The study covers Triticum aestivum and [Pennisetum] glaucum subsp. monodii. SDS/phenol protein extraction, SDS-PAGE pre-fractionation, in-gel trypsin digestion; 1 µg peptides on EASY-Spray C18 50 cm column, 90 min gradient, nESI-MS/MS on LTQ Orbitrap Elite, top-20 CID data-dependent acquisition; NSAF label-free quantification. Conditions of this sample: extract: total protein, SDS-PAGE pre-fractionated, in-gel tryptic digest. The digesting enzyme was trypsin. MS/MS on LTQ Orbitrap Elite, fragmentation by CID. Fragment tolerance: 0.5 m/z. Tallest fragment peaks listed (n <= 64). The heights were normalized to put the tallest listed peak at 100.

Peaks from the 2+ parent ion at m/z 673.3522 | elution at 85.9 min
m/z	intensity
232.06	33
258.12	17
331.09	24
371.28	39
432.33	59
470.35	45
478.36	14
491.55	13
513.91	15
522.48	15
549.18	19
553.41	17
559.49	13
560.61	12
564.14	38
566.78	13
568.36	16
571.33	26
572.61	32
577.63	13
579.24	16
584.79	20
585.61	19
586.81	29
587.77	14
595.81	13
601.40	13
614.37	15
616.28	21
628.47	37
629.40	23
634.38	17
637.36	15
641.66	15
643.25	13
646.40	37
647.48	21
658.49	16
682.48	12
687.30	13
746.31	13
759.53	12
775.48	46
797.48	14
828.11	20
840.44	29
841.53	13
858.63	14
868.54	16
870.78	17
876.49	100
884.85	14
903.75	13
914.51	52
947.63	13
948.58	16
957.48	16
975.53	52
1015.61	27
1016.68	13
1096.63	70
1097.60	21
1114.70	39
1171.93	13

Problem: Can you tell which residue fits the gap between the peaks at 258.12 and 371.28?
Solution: The gap comes to 113.16. The residue that fits is leucine or isoleucine (L/I), residue mass 113.08.

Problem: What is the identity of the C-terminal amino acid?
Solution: R = arginine.

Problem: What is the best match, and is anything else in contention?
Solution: (ac)-ASGLVTEDVTVGR
Confidence: very high

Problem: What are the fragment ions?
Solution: [(232.06, "y2"), (258.12, "b3"), (371.28, "b4"), (432.33, "y4"), (470.35, "b5"), (553.41, "b6-H2O"), (571.33, "b6"), (646.40, "y6"), (647.48, "y6 13C"), (682.48, "b7-H2O"), (775.48, "y7"), (797.48, "b8-H2O"), (876.49, "y8"), (914.51, "b9"), (975.53, "y9"), (1015.61, "b10"), (1016.68, "b10 13C"), (1096.63, "b11-H2O"), (1097.60, "b11-H2O 13C"), (1114.70, "b11")]

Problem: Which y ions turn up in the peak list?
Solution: y2, y4, y6, y7, y8 and y9.

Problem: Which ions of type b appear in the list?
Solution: b3, b4, b5, b6, b9, b10 and b11.